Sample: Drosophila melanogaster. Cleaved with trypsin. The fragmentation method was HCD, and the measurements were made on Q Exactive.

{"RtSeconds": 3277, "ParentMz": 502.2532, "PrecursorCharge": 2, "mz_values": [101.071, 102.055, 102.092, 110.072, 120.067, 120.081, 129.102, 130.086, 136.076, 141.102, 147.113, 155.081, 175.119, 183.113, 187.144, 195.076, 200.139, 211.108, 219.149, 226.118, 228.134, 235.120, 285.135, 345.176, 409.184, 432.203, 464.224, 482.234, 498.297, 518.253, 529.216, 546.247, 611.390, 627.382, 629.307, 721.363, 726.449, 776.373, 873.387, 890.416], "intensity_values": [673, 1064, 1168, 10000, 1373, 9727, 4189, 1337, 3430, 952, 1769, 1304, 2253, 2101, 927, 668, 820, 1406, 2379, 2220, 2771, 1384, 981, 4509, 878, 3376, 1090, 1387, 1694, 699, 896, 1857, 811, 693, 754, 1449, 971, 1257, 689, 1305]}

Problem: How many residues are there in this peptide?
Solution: Number of residues: 9.

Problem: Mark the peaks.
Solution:
| m/z | ion |
|---|---|
| 102.055 | y1-H2O |
| 110.072 | immonium H |
| 120.067 | y1 |
| 120.081 | immonium F |
| 155.081 | internal PG |
| 200.139 | a2 |
| 211.108 | b2-NH3 |
| 226.118 | internal PGA |
| 228.134 | b2 |
| 235.120 | internal HP |
| 285.135 | internal FH |
| 345.176 | y4 |
| 432.203 | internal FFH |
| 464.224 | y5-H2O |
| 482.234 | y5 |
| 546.247 | internal NFFH |
| 629.307 | y6 |
| 776.373 | y7 |
| 873.387 | y8-NH3 |
| 890.416 | y8 |

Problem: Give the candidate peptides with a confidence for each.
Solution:
1. INFFHPGAT [99%]

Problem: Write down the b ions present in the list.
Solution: b2.

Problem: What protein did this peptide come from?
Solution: FACT complex subunit spt16 (dre4, Q8IRG6), residues 576 to 584.